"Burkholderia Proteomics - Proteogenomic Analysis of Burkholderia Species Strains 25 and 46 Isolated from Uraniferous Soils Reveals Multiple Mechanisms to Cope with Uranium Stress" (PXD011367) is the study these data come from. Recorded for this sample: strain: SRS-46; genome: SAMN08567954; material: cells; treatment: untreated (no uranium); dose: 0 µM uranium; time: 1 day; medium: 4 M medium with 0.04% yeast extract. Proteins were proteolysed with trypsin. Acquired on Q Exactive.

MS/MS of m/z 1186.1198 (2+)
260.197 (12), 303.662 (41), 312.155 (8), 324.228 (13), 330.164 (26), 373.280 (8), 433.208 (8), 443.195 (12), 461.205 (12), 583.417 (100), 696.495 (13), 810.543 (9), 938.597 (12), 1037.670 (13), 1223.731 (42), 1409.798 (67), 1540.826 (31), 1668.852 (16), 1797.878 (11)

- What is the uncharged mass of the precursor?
  It comes to 2370.225 Da, via (m/z − 1.00728) × 2.

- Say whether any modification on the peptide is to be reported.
  No, there is none to report.

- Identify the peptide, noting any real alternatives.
  1. LESMLEQMGEGEVQNLPLIIK, almost certain

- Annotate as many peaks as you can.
  260.197 y2; 312.155 b3-H2O; 324.228 internal-LPL; 330.164 b3; 373.280 y3; 433.208 a4; 443.195 b4-H2O; 461.205 b4; 583.417 y5; 696.495 y6; 810.543 y7; 938.597 y8; 1037.670 y9; 1223.731 y11; 1409.798 y13; 1540.826 y14

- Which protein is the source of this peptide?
  Translation initiation factor IF-2 (infB, A0A107YM86, Burkholderia ubonensis), residues 753 to 773; it is shared, with other genes numbering 1.

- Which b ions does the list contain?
  b3 and b4.

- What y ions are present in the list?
  y2, y3, y5, y6, y7, y8, y9, y11, y13 and y14.